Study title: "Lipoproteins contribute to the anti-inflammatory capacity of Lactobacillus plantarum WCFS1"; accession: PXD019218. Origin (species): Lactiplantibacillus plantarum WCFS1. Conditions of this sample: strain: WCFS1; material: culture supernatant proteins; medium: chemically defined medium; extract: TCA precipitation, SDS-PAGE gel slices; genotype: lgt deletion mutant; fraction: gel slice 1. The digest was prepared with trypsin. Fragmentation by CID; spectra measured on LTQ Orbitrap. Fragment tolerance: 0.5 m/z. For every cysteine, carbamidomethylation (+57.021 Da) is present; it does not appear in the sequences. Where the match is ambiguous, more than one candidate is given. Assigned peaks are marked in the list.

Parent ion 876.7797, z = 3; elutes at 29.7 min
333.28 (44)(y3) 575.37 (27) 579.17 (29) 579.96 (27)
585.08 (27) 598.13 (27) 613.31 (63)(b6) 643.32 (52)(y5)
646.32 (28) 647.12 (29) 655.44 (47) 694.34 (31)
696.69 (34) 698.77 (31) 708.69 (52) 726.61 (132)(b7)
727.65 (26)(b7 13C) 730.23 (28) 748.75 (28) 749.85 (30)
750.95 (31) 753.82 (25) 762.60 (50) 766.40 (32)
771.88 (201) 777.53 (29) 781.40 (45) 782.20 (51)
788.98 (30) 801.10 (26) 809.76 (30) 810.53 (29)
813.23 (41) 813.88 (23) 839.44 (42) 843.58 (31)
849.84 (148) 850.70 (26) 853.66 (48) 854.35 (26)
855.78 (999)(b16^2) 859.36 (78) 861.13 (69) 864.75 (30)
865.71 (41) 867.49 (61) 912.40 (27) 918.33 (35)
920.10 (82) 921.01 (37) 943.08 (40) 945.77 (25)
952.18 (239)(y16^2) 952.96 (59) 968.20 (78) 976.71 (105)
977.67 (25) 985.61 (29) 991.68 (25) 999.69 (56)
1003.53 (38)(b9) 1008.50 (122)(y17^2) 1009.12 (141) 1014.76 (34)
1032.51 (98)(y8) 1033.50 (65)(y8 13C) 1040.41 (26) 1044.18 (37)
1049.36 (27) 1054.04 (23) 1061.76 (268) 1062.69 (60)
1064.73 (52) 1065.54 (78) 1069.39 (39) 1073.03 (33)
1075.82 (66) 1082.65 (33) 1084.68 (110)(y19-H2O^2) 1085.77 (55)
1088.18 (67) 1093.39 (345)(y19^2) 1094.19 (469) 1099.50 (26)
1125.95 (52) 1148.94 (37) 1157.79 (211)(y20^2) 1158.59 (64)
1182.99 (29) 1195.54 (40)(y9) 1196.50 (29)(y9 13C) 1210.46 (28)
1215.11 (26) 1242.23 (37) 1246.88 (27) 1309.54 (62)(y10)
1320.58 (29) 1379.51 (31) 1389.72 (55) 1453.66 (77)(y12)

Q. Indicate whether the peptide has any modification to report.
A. Yes. To report: oxidation on M20.

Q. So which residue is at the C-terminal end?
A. Lysine, written K.

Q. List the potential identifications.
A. SNLKGIIYNTAGSNYNFKYM[Oxidation]SVK
Posterior probability: 99%